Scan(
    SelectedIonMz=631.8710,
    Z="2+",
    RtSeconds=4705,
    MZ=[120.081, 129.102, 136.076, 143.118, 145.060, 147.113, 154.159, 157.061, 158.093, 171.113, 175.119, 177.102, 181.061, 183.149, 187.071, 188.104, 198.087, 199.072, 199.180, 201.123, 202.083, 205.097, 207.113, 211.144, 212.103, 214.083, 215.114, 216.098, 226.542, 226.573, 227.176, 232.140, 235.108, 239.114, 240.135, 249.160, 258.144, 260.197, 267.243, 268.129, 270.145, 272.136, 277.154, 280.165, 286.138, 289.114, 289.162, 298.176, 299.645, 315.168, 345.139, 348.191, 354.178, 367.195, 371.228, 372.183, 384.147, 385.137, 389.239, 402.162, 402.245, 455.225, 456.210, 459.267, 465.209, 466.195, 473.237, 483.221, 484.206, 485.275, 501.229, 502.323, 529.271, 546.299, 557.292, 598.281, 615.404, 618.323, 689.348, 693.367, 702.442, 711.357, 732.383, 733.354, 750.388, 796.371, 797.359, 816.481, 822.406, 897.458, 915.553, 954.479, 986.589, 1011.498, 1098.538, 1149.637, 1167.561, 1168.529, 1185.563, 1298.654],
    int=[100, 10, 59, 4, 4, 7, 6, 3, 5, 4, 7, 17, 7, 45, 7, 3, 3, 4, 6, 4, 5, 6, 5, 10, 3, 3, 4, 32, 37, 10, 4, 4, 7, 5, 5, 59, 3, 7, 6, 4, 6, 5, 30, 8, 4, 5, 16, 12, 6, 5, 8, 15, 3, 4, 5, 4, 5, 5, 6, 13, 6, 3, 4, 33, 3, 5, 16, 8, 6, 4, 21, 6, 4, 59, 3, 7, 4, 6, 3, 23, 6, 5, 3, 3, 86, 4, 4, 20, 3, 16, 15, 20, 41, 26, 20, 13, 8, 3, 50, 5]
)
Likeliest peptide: IYAVNSLIELK (prob. 0.99)
Share of listed intensity explained: 23%; Bond coverage: 9 of 10; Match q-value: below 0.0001; Precursor neutral mass: 1261.727 Da
Peak identities: 147.113 [y1]; 260.197 [y2]; 389.239 [y3]; 502.323 [y4]; 615.404 [y5]; 702.442 [y6]; 816.481 [y7]; 915.553 [y8]; 986.589 [y9]; 277.154 [b2]; 348.191 [b3]; 129.102 [y1-H2O]; 371.228 [y3-H2O]; 249.160 [a2]; 315.168 [NSL internal]; 136.076 [Y immonium]

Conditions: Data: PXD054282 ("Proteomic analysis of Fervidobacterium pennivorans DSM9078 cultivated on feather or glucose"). In terms of species, the sample is from Fervidobacterium pennivorans DSM 9078. The sample: strain: DSM 9078; genome: CP003260. Enzyme: trypsin. Spectra were acquired on Orbitrap Exploris 480.